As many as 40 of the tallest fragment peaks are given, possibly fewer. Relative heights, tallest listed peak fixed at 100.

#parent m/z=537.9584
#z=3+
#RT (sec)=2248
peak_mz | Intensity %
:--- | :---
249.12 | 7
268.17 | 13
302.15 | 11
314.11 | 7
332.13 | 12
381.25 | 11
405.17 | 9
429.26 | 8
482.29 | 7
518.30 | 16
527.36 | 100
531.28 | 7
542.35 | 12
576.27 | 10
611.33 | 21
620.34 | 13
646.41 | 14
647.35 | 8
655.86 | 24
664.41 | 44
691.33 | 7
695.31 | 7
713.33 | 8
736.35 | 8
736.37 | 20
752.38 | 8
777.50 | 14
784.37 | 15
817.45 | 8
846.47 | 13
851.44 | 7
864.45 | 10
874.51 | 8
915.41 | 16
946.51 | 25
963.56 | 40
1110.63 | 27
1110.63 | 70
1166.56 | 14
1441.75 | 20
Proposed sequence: AVMAEFGEIHPAVLK
Match probability: 0.99
Chemical formula: C74H118N18O20S
Calculated mass: 1610.8490 Da
Bond coverage: 8 of 14
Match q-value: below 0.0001
Protein match: Phenylalanine--tRNA ligase beta subunit (pheT, Q9A9E5)
Protein positions: 657-671
Species: Caulobacter vibrioides
Neutral mass: 1610.853 Da
Order not fixed by the main ion series: A1-V2, G7-E8, P11-K15
Labelled peaks: internal PAV (268.17); b3+ (302.15); internal MAE (332.13); internal PAVL (381.25); y9++ (482.29); y5+ (527.36); y11-H2O++ (611.33); y11++ (620.34); y12-NH3++ (647.35); y12++ (655.86); y6+ (664.41); y7+ (777.50); y9+ (963.56); y10+ (1110.63); y13+ (1441.75)

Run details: Species: Caulobacter vibrioides NA1000. Sample conditions: strain: NA1000; material: whole cells. The digestion used trypsin. The data come from timsTOF Pro.